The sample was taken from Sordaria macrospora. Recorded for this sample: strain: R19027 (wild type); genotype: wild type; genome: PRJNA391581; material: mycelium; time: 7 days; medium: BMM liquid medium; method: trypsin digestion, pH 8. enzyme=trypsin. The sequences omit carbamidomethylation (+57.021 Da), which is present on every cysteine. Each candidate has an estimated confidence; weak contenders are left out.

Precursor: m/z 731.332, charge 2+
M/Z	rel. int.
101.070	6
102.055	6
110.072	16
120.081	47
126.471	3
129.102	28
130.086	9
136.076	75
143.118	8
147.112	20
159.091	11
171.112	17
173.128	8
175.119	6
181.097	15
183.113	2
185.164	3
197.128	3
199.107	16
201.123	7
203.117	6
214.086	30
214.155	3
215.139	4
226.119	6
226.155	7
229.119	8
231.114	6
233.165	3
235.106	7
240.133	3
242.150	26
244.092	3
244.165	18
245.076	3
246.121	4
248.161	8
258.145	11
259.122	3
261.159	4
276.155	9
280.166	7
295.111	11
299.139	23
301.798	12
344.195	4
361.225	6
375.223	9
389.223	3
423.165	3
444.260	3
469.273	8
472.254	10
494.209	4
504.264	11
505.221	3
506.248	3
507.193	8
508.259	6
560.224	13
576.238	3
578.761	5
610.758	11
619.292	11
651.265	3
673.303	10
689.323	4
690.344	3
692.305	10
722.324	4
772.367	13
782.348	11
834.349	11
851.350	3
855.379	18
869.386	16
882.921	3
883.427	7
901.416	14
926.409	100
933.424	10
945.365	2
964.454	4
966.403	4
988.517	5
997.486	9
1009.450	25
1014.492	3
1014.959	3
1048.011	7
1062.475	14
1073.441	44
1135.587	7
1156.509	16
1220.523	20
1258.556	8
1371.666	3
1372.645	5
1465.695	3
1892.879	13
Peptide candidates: {"AGIFM[Oxidation]GSYDEVEK": 0.99}
Modified residues: oxidation on M5
Theoretical neutral mass: 1460.6493 Da
Matched intensity: 55%
Bonds covered: 10 of 12
Source protein: Fructose-1,6-bisphosphatase (SMACR_03433, A0A8S8ZIH3)
Protein positions: 331-343
Neutral mass: 1460.649 Da
Fragment annotation:
147.11	y1
276.16	y2
375.22	y3
504.26	y4
619.29	y5
782.35	y6
869.39	y7
926.41	y8
1073.44	y9
1220.52	y10
610.76	y10²⁺
242.15	b3
129.10	y1-H2O
130.09	y1-NH3
258.15	y2-H2O
1009.45	y9-CH4SO
1156.51	y10-CH4SO
578.76	y10-CH4SO²⁺
472.25	b5-CH4SO
101.07	a2
214.16	a3
722.32	p-H2O²⁺
143.12	int. GI-CO
171.11	int. GI
201.12	int. EV-CO
229.12	int. EV
233.17	int. IF-CO
245.08	int. DE
261.16	int. IF
295.11	int. FM[Oxidation]
102.06	Imm-E
120.08	Imm-F
136.08	Imm-Y